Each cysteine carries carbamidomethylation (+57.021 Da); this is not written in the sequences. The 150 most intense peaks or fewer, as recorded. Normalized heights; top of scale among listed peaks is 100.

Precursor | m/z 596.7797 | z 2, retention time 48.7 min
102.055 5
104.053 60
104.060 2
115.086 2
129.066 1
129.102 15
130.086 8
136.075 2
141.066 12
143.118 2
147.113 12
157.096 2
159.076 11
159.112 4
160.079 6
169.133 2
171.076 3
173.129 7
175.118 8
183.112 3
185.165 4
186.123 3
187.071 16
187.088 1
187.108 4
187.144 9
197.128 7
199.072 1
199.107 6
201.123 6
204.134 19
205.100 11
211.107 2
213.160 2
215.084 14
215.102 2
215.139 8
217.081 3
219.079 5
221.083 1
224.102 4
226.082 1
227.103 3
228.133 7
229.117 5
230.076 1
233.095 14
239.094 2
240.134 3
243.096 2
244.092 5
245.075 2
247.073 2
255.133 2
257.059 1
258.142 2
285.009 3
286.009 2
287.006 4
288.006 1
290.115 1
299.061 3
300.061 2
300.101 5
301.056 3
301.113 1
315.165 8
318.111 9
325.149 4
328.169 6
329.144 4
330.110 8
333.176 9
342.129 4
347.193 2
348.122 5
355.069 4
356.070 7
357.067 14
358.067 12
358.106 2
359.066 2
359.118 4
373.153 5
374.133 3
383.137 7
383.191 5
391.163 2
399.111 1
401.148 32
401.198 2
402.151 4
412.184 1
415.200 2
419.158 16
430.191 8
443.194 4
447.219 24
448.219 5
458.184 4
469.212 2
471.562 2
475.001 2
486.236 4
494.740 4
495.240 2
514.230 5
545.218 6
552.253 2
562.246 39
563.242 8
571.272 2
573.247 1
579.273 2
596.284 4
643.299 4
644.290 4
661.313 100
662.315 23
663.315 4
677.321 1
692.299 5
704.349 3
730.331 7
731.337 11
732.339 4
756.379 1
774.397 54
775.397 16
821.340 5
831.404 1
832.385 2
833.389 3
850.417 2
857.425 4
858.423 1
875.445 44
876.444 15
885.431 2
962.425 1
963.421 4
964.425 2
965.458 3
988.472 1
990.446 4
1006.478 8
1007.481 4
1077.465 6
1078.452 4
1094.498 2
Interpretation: ADMTIVDNEGK
Posterior probability: 99%
Alternatives: n/a
Elemental formula: C48H81N13O20S; Calculated monoisotopic mass: 1191.5442 Da; Matched intensity: 69%; Cleavages seen: 9 of 10; Taxon: Homo sapiens; Measured neutral mass: 1191.545 Da; Order not fixed by the main ion series: A1-D2
What each peak is: imm. E 102.055; imm. M 104.053; y1-H2O 129.102; y1-NH3 130.086; y1 147.113; a2 159.076; int. IV-CO 185.165; y2-H2O 186.123; b2 187.071; y2-NH3 187.108; int. TI-CO 187.144; int. TI-H2O 197.128; y2 204.134; int. MT-CO 205.100; int. IV 213.160; int. MT-H2O 215.084; int. VD 215.102; int. TI 215.139; int. DM-CO 219.079; int. NE-H2O 226.082; int. DN 230.076; int. MT 233.095; int. NE 244.092; int. DM 247.073; a3 290.115; b3-H2O 300.101; int. NEG 301.113; y3-H2O 315.165; b3 318.111; int. VDN 329.144; int. DMT-H2O 330.110; y3 333.176; int. DMT 348.122; int. DNE 359.118; a4 391.163; b4-H2O 401.148; b4-H2O M+1 402.151; b4 419.158; y4-NH3 430.191; y4 447.219; y4 M+1 448.219; int. VDNE 458.184; y9-H2O++ 494.740; y9-H2O++ M+1 495.240; b5-H2O 514.230; y5-NH3 545.218; y10-H2O++ 552.253; y5 562.246; y6-H2O 643.299; y6-NH3 644.290; y6 661.313; y6 M+1 662.315; y6 M+2 663.315; y7-H2O 756.379; y7 774.397; y7 M+1 775.397; y8 875.445; y8 M+1 876.444; y9-H2O 988.472; y9 1006.478; y9 M+1 1007.481

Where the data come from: The material is from Homo sapiens. Conditions of this sample: material: ejaculated spermatozoa. Protein digestion was performed with trypsin. Fragmentation type: HCD.